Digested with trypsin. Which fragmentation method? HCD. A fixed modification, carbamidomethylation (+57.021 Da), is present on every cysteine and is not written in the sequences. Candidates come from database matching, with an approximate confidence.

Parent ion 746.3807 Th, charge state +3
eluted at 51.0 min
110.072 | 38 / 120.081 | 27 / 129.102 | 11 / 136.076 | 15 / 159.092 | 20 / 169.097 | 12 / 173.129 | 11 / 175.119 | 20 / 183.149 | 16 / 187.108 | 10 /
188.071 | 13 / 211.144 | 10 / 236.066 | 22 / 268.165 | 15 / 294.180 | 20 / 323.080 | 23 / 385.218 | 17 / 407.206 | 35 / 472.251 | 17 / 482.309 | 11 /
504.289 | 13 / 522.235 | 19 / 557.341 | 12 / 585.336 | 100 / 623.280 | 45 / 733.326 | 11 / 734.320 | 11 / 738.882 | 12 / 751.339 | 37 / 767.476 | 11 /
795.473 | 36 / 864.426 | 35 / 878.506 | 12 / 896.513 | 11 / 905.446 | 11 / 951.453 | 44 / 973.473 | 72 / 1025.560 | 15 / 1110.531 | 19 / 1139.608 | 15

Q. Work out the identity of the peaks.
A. 585.336 [b5], 623.280 [y5], 951.453 [y8], 751.339 [y6], 795.473 [b7], 864.426 [y7], 407.206 [y3], 120.081 [F immonium], 175.119 [y1], 522.235 [y4], 385.218 [b3], 472.251 [b4], 183.149 [internal LP-CO], 1139.608 [b10], 1025.560 [b9], 878.506 [b8-H2O], 557.341 [a5], 767.476 [a7], 734.320 [y6-NH3], 733.326 [y6-H2O], 896.513 [b8], 211.144 [internal LP]

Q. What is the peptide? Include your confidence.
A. RIDSLPLTENFSLQTDMTR
Probability correct: 99%
Lower-ranked matches: none in contention

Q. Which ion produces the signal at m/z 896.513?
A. The ion b8 accounts for m/z 896.513: the first 8 residues (RIDSLPLT), charge 1+.

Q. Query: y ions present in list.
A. y1, y3, y4, y5, y6, y7 and y8.